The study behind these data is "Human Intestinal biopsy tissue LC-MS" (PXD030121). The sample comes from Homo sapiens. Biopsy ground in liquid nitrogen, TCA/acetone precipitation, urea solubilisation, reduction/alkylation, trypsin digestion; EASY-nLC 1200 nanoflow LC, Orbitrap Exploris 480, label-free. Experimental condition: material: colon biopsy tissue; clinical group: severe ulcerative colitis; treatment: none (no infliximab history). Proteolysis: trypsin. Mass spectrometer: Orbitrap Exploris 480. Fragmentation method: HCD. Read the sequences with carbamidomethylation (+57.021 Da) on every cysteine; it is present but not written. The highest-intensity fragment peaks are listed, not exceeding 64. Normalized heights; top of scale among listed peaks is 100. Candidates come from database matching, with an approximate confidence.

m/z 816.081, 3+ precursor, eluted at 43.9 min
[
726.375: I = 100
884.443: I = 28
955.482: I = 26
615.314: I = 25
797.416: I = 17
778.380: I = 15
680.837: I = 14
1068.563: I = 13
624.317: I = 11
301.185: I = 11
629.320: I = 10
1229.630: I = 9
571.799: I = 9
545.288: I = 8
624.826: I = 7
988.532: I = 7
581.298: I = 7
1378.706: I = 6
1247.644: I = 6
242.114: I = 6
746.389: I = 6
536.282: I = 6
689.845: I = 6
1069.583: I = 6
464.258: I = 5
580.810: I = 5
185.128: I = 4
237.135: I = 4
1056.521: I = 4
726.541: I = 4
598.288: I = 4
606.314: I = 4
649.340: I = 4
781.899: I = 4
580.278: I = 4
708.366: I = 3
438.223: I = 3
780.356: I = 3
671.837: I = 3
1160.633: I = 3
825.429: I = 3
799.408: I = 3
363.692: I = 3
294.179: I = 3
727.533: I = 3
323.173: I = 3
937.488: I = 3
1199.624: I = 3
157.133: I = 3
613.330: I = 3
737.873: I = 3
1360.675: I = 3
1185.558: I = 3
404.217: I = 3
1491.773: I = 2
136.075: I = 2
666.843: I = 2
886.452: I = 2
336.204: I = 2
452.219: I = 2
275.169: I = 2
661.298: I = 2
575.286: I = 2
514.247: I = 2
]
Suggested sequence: VHVQGQEPLTASMLAAAP[Oxidation]PQEQK
Assignment confidence: 90%
Not ruled out: VHVQGQEPLTASMLAAAPP[Oxidation]QEQK, probability 5%
Same sequence; the site is what is uncertain.
PTMs: oxidation on P18 | Chemical formula: C105H172N30O35S | Protein match: Polyadenylate-binding protein 4 (PABPC4, Q13310) | Residues: 546-568 | Order taken from the database: V1-H2, G5-Q6, A16-P18, P19-Q20, Q22-K23
Matched peaks under the best match: 157.13 [internal LA-CO] | 185.13 [internal LA] | 237.14 [b2] | 275.17 [y2] | 336.20 [b3] | 404.22 [y3] | 438.22 [b8 2+] | 464.26 [b4] | 536.28 [b10-H2O 2+] | 545.29 [b10 2+] | 571.80 [b11-H2O 2+] | 580.81 [b11 2+] | 615.31 [b12-H2O 2+] | 624.32 [b12 2+] | 629.32 [y5] | 649.34 [b6] | 680.84 [b13-H2O 2+] | 689.85 [b13 2+] | 737.87 [b14-NH3 2+] | 746.39 [b14 2+] | 778.38 [b7] | 781.90 [b15 2+] | 884.44 [y8] | 937.49 [y9-H2O] | 955.48 [y9] | 988.53 [b9] | 1068.56 [y10] | 1199.62 [y11] | 1229.63 [b12-H2O] | 1247.64 [b12] | 1360.68 [b13-H2O] | 1491.77 [b14]